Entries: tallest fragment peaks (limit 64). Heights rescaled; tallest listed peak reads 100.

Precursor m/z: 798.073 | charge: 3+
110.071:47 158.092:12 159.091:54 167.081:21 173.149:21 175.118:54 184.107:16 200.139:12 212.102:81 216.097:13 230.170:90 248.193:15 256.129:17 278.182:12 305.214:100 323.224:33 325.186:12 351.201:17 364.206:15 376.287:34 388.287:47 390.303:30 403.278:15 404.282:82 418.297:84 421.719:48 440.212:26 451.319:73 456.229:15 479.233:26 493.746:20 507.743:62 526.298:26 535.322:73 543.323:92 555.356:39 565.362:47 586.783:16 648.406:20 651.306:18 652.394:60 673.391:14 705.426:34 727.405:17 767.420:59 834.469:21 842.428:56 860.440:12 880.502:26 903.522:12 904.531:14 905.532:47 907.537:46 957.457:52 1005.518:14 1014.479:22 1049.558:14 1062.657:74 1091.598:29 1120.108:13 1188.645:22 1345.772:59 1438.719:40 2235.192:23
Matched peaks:
| m/z | ion |
|---|---|
| 110.071 | Imm-H |
| 159.091 | Imm-W |
| 278.182 | b2²⁺ |
| 305.214 | cleaved tag |
| 325.186 | PNL internal |
| 364.206 | b4²⁺ |
| 390.303 | a1 |
| 418.297 | b1 |
| 421.719 | b5²⁺ |
| 440.212 | PNLD internal |
| 451.319 | y1 |
| 479.233 | b6²⁺ |
| 507.743 | b7²⁺ |
| 555.356 | b2 |
| 565.362 | y2 |
| 651.306 | b9²⁺ |
| 652.394 | y3 |
| 727.405 | b4 |
| 767.420 | y4 |
| 842.428 | b5 |
| 880.502 | y5 |
| 957.457 | b6 |
| 1014.479 | b7 |
| 1091.598 | y7 |
Sequences that fit:
#1 [TMTpro]-LHGDDN[Deamidated]GWTPNLDSNK[TMTpro] (confidence 99%)
Modified residues: a TMTpro tag on the N-terminus, deamidation on N6 and a TMTpro tag on K16; Backbone bonds with an ion: 12 of 15

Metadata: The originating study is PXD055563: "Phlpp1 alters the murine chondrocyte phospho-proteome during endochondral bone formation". Origin (species): Mus musculus. Conditions of this sample: material: chondrocytes; extract: total protein (unenriched); fraction: 10. The digest was prepared with trypsin. Acquired on Orbitrap Fusion Lumos.